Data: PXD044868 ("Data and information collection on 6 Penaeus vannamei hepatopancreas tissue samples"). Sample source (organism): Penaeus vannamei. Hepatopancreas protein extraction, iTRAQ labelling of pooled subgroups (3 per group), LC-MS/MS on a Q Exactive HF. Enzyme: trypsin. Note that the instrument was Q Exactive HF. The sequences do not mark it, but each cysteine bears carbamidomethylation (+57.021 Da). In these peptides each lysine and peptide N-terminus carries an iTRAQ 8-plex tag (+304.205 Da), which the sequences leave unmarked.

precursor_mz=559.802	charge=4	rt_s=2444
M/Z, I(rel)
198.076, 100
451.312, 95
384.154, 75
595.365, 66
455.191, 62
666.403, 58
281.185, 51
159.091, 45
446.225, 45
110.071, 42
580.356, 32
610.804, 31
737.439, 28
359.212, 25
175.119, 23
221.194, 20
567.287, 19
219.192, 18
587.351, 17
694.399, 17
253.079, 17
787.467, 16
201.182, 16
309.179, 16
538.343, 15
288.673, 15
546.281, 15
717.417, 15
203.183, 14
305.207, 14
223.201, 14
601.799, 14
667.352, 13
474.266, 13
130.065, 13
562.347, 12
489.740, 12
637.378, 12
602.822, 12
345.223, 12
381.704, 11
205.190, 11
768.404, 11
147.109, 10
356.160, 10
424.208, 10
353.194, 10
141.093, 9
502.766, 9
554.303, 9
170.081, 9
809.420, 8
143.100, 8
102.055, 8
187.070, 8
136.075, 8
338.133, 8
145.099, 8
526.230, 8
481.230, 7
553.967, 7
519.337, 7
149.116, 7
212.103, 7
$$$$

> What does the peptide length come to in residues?
Length: 13 residues.

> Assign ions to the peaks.
451.312 [y1 +K] | 580.356 [y2 +E] | 717.417 [y3 +H] | 359.212 [y3++] | 288.673 [b2++ +RD] | 381.704 [b4++ +AD] | 446.225 [b5++ +E] | 502.766 [b6++ +L] | 567.287 [b7++ +E] | 610.804 [b8++ +S] | 562.347 [y2-H2O] | 601.799 [b8-H2O++] | 102.055 [imm. E] | 110.071 [imm. H] | 159.091 [imm. W]

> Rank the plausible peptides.
RDADELESWIHEK, secure

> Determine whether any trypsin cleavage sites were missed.
Yes, 1; the enzyme did not cut after R1.

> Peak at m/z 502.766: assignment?
The ion b6++ gives the peak at m/z 502.766; it corresponds to the first 6 residues (RDADEL), charge 2+.